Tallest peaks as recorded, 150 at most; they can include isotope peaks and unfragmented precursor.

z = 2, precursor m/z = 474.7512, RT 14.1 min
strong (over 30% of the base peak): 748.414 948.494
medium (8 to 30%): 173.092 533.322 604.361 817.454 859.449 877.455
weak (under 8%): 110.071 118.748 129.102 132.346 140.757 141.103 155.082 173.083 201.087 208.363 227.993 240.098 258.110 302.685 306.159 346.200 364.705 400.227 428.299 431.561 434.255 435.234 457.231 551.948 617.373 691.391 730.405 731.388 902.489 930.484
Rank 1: AEGSAVKRM - 99%
Molecular formula: C38H69N13O13S
Calculated mass: 947.4859 Da
Precursor mass error: +2.1 ppm
Explained intensity: 86%
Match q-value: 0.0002
From protein: Myocyte-specific enhancer factor 2D (MEF2D, Q14814)
Taxon: Homo sapiens
Order not fixed by the main ion series: none
Annotation: 306.159 y2, 434.255 y3, 533.322 y4, 604.361 y5, 302.685 y5++, 691.391 y6, 346.200 y6++, 748.414 y7, 877.455 y8, 201.087 b2, 258.110 b3, 400.227 b8++, 730.405 y7-H2O, 731.388 y7-NH3, 859.449 y8-H2O, 240.098 b3-H2O, 173.092 a2, 948.494 precursor

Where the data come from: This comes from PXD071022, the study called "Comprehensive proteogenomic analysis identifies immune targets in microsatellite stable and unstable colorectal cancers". Sample: Homo sapiens. Conditions of this sample: material: primary tumor tissue (colon); clinical group: colorectal signet ring cell carcinoma; extract: HLA class I peptides (W6/32 immunoprecipitation). The peptides under study were measured in the absence of a protease digestion step. Mass spectrometer used: Orbitrap Ascend.